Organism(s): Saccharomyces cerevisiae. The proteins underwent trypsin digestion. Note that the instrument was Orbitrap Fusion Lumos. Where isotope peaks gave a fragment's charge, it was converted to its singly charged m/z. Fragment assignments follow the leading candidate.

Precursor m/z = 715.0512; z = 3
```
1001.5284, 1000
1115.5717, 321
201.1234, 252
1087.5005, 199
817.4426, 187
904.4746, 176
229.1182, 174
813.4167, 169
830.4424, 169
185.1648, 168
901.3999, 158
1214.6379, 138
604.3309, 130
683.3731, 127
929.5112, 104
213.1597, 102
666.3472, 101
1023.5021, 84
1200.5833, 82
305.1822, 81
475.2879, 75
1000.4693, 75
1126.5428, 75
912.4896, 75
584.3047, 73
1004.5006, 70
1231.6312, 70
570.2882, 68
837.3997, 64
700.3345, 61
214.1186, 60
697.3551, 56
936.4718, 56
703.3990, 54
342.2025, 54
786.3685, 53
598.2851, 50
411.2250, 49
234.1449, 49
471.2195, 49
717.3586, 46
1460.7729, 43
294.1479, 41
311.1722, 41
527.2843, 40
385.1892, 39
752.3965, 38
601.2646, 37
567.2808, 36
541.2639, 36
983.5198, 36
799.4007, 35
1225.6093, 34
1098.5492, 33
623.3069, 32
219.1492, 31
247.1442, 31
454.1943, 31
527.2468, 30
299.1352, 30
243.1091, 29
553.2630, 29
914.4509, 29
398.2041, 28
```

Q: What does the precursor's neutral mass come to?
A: That works out to 2142.132 Da: (m/z − 1.00728) × 3.

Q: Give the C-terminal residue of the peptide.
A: Lysine, i.e. K.

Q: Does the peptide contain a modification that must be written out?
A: No modification to report.

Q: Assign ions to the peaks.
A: 185.1648 = a2, 201.1234 = int. VE-28, 213.1597 = b2, 214.1186 = int. VN, 219.1492 = int. VF-28, 229.1182 = int. VE, 234.1449 = y2, 243.1091 = int. NAG, 247.1442 = int. VF, 299.1352 = int. NPS, 305.1822 = y3, 311.1722 = int. VNP, 342.2025 = b3, 398.2041 = int. VNPS, 475.2879 = y5, 527.2468 = int. PSNVE, 527.2843 = b5, 567.2808 = b6-17, 584.3047 = b6, 598.2851 = int. PSNVEA, 604.3309 = y6, 666.3472 = b7-17, 683.3731 = b7, 703.3990 = y7, 813.4167 = b8-17, 817.4426 = y8, 830.4424 = b8, 904.4746 = y9, 912.4896 = b9-17, 929.5112 = b9, 983.5198 = y10-18, 1001.5284 = y10, 1098.5492 = y11-17, 1115.5717 = y11, 1214.6379 = y12, 1460.7729 = y14

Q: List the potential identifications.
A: IVENAGVFVVNPSNVEAVASK - 99%

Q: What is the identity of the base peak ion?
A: The ion y10 gives the peak at m/z 1001.5284; it corresponds to the last 10 residues (PSNVEAVASK), charge 1+.

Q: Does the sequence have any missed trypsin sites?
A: None were missed.

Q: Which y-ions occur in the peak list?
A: y2, y3, y5, y6, y7, y8, y9, y10, y11, y12 and y14.